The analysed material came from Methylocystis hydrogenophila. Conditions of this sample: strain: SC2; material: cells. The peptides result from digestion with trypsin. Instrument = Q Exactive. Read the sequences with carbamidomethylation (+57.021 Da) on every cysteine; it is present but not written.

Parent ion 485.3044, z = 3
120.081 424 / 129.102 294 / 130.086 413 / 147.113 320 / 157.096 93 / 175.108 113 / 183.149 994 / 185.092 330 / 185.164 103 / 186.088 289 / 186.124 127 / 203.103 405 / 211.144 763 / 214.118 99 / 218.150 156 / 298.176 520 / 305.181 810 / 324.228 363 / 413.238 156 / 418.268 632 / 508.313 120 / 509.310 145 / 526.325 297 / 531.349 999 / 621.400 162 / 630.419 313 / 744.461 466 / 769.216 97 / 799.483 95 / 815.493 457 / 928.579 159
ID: TTIPILANVLLSAK, 99%
Modified residues: none
Molecular formula: C67H120N16O19
Theoretical neutral mass: 1452.8916 Da
Error: -0.1 ppm
Intensity explained: 92%
Cleavages seen: 11 of 13
Neutral mass: 1452.891 Da
Annotated peaks:
120.081 424 "?" / 129.102 294 "y1-18" / 130.086 413 "y1-17" / 147.113 320 "y1" / 157.096 93 "?" / 175.108 113 "a2" / 183.149 994 "internal IP-28" / 185.092 330 "b2-18" / 185.164 103 "?" / 186.088 289 "internal AN" / 186.124 127 "internal NV-28" / 203.103 405 "b2" / 211.144 763 "internal IP" / 214.118 99 "internal NV" / 218.150 156 "y2" / 298.176 520 "b3-18" / 305.181 810 "y3" / 324.228 363 "internal IPI" / 413.238 156 "b4" / 418.268 632 "y4" / 508.313 120 "b5-18" / 509.310 145 "internal PILAN" / 526.325 297 "b5" / 531.349 999 "y5" / 621.400 162 "b6-18" / 630.419 313 "y6" / 744.461 466 "y7" / 769.216 97 "?" / 799.483 95 "?" / 815.493 457 "y8" / 928.579 159 "y9"